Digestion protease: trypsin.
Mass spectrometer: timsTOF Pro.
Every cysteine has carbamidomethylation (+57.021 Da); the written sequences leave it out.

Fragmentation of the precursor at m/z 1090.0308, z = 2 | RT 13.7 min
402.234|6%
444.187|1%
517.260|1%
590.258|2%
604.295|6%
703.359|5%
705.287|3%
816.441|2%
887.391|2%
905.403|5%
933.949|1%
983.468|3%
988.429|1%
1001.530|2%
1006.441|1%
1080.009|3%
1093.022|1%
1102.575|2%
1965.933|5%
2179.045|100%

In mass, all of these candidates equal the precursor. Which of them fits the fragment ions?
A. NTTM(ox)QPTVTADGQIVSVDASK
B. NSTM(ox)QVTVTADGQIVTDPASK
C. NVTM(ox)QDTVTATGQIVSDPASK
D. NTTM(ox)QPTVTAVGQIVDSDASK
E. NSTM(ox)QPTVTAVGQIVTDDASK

C (NVTM(ox)QDTVTATGQIVSDPASK). Count the b and y ions that match: 0 for A, 2 for B, 13 for C, 0 for D and 1 for E.

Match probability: 99%
Fragment ions: y4 402.234, y5 517.260, y6 604.295, y7 703.359, y8 816.441, y10 1001.530, y11 1102.575, y19 1965.933, y19^2 983.468, b5 590.258, b6 705.287, b8 905.403, b9 1006.441, b4-H2O 444.187, b8-H2O 887.391, b9-H2O 988.429, precursor 2179.045